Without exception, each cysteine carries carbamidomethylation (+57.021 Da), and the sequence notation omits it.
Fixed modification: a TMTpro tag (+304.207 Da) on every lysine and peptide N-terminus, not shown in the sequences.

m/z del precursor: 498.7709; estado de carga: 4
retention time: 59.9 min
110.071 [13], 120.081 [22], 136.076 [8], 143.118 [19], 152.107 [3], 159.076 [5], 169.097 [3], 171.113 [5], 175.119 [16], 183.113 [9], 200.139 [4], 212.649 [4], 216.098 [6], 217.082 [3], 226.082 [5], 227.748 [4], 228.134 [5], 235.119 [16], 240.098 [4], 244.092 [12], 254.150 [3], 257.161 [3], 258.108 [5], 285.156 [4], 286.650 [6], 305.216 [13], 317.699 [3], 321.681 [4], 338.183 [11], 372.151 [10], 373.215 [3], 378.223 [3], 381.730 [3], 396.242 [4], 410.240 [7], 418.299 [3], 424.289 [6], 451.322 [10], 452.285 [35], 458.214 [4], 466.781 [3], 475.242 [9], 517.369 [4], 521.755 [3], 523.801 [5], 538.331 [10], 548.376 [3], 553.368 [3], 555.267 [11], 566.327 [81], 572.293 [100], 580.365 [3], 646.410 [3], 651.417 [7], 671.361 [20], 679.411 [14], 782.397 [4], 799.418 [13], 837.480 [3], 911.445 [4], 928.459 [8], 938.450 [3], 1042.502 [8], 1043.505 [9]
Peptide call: FNLTGLNEQVPHYR (confidence 99%)
Mods: only the fixed ones | Chemical formula: C84[13C]7H139N23[15N]2O25 | Mass error: -0.2 ppm | Bond coverage: 12 of 13 | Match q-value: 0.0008 | Species: Homo sapiens | Precursor neutral mass: 1991.054 Da | Residues the ladder does not order: T4-G5
Identified fragments:
  572.293 y4
  566.327 b2
  452.285 b1
  120.081 imm(F)
  671.361 y5
  143.118 internal GL-CO
  235.119 internal PH
  175.119 y1
  679.411 b3
  305.216 tag ion
  110.071 imm(H)
  799.418 y6
  244.092 internal NE
  338.183 y2
  555.267 y4-NH3
  538.331 a2
  372.151 internal NEQ
  475.242 y3
  1043.505 y8 iso1
  136.076 imm(Y)
  928.459 y7
  1042.502 y8
  651.417 a3
  424.289 a1
  216.098 internal NE-CO
  286.650 y4 2+
  226.082 internal NE-H2O
  228.134 internal NL
  258.108 internal EQ
  171.113 internal GL
  159.076 internal TG
  782.397 y6-NH3
  200.139 internal NL-CO
  458.214 y3-NH3
  240.098 internal EQ-H2O
  285.156 internal GLN
  911.445 y7-NH3
  521.755 y8 2+
  837.480 b5

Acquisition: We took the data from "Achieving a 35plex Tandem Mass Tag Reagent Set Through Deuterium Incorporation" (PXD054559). The sample analysed here came from Homo sapiens. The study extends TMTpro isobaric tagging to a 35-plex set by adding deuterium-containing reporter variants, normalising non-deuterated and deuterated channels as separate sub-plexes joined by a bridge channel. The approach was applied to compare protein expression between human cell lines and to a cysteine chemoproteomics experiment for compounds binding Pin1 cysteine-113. The sample: material: cells. Protease used: trypsin. The experiment used HCD for fragmentation.